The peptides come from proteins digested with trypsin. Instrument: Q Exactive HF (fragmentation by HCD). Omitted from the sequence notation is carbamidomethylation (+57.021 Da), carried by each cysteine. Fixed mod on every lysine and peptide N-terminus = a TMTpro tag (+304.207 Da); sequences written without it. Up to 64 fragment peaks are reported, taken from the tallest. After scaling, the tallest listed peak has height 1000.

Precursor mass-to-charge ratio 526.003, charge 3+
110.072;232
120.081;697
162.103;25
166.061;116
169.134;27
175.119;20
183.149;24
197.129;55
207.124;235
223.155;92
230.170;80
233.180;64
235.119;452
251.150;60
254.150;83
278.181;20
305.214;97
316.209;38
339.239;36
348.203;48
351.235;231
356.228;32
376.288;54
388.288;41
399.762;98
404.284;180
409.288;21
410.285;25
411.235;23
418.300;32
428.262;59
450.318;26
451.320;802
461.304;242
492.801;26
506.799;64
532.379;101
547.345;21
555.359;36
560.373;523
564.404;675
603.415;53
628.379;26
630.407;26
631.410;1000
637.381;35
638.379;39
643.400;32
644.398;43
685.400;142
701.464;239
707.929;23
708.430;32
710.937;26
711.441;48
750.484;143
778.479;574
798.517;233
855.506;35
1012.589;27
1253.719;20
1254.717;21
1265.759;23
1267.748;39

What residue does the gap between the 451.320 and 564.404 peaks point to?
The peaks are 113.084 apart, matching leucine or isoleucine (L/I) with residue mass 113.084.

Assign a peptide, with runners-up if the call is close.
VGVAFPHIK, 99%

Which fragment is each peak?
110.072 (H immonium), 120.081 (F immonium), 207.124 (PH-CO internal), 223.155 (HI-CO internal), 235.119 (PH internal), 251.150 (HI internal), 305.214 (whole tag), 348.203 (PHI internal), 351.235 (y3++), 376.288 (a1), 399.762 (y4++), 404.284 (b1), 451.320 (y1), 461.304 (b2), 506.799 (b7++), 532.379 (a3), 560.373 (b3), 564.404 (y2), 603.415 (a4), 631.410 (b4), 701.464 (y3), 750.484 (a5), 778.479 (b5), 798.517 (y4), 1012.589 (b7)